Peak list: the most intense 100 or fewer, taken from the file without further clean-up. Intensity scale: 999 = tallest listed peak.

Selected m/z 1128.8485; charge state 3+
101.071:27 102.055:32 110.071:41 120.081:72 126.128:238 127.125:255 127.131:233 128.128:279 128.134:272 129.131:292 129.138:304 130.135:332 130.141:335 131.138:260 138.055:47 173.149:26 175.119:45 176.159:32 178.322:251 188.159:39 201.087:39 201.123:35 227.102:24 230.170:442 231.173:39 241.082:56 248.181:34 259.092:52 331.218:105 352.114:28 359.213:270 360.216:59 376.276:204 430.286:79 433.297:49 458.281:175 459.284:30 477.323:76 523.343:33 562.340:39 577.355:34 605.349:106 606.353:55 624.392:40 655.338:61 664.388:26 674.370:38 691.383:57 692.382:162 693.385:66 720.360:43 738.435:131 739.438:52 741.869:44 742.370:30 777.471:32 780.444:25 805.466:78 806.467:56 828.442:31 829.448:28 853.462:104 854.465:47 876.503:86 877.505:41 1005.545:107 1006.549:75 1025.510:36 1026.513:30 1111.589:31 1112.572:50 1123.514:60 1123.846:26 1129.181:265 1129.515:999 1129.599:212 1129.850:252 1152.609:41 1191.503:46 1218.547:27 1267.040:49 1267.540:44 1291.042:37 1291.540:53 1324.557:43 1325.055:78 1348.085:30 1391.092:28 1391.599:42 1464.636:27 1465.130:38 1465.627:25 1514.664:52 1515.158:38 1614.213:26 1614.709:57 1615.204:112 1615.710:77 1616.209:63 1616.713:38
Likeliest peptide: (tmt)-EVFSLAEFC(mmts)EEEEEERQGDDNFTK(tmt)
ID confidence: very strong, 99%
Modifications: a TMT 6/10/11-plex tag on the N-terminus, methylthio (MMTS) blocking on C9 and a TMT 6/10/11-plex tag on K24
Chemical formula: C139[13C]8H220N32[15N]2O53S2
Mass error: +0.6 ppm
Matched intensity: 61%
Protein: Protein FAM114A2 (Fam114a2, Q8VE88)
Protein positions: 284-307
Species: Mus musculus
Marked peaks: 230.17 cleaved tag, 130.14 reporter ion, 130.14 reporter ion, 129.14 reporter ion, 129.13 reporter ion, 128.13 reporter ion, 128.13 reporter ion, 359.21 b1, 131.14 reporter ion, 127.13 reporter ion, 126.13 reporter ion, 127.13 reporter ion, 376.28 y1, 458.28 b2, 692.38 b4, 738.44 y4, 1005.55 b7, 605.35 b3, 331.22 a1, 853.46 y5, 876.50 b6, 430.29 a2, 805.47 b5, 477.32 y2, 1006.55 b7 isotope, 120.08 imm(F), 693.39 b4 isotope, 655.34 y9^2+, 360.22 b1 isotope, 241.08 EE-H2O internal, 806.47 b5 isotope, 606.35 b3 isotope, 739.44 y4 isotope, 259.09 EE internal, 854.47 y5 isotope, 1152.61 b8, 877.51 b6 isotope, 624.39 y3, 231.17 cleaved tag isotope, 201.09 AE internal, 674.37 b4-H2O, 1025.51 y7, 201.12 SL internal, 577.36 a3, 102.06 imm(E), 777.47 a5, 459.28 b2 isotope, 1026.51 y7 isotope, 101.07 imm(Q), 664.39 a4

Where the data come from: Sample organism: Mus musculus. Sample details: strain: C57BL/6J; material: quadriceps muscle; extract: TiO2 phosphopeptide enrichment (acetyl-lysine flow-through); sex: female; mixed groups: young, aged, aged + Corylin, pooled reference. Peptides were produced with trypsin as the protease. Spectra from Orbitrap Fusion Lumos.